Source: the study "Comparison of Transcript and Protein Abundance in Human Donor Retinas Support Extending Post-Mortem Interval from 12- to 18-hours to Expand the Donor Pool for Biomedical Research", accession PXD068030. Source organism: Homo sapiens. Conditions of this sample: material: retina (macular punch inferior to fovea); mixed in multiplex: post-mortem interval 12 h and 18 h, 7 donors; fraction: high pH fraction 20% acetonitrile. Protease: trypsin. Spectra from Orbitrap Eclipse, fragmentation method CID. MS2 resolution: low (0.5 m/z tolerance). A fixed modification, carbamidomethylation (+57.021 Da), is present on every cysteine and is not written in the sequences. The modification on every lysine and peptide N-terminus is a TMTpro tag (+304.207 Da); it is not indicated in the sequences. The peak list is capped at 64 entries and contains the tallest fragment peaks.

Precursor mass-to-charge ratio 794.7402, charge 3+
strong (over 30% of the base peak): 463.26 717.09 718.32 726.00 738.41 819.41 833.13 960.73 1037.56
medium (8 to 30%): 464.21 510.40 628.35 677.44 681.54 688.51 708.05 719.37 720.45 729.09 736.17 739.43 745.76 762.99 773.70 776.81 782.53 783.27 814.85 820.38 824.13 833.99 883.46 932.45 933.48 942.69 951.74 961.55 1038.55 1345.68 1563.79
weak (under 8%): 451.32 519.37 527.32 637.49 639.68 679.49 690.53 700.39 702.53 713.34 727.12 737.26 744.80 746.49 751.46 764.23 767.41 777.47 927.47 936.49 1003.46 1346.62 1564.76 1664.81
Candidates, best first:
1. SGTSTPTTPGSTAITPGTPPSY (high)
Modified residues: only the fixed ones
Elemental formula: C97[13C]7H165N23[15N]2O38
Calculated mass: 2381.1923 Da
Error: +2.7 ppm
Backbone bonds with an ion: 9 of 21
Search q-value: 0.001
Neutral mass: 2381.199 Da
Termini: one end was not made by the enzyme
Residues whose order the peaks leave open: S1-S4, P6-T7, P9-T12, P16-T18, P19-Y22
Matched peaks: 463.26 -> y4+, 464.21 -> y4+ M+1, 519.37 -> b8++, 637.49 -> b4+, 681.54 -> b12-H2O++, 690.53 -> b12++, 700.39 -> y7-H2O+, 717.09 -> b13-H2O++, 718.32 -> y7+, 719.37 -> y7+ M+1, 726.00 -> b13++, 738.41 -> b5+, 739.43 -> b5+ M+1, 773.70 -> b14-H2O++, 782.53 -> b14++, 819.41 -> y8+, 820.38 -> y8+ M+1, 824.13 -> b15-H2O++, 833.13 -> b15++, 932.45 -> y9+, 933.48 -> y9+ M+1, 936.49 -> b7+, 951.74 -> b18-H2O++, 960.73 -> b18++, 1003.46 -> y10+, 1037.56 -> b8+, 1038.55 -> b8+ M+1, 1345.68 -> y14+, 1346.62 -> y14+ M+1, 1563.79 -> b14+, 1564.76 -> b14+ M+1, 1664.81 -> b15+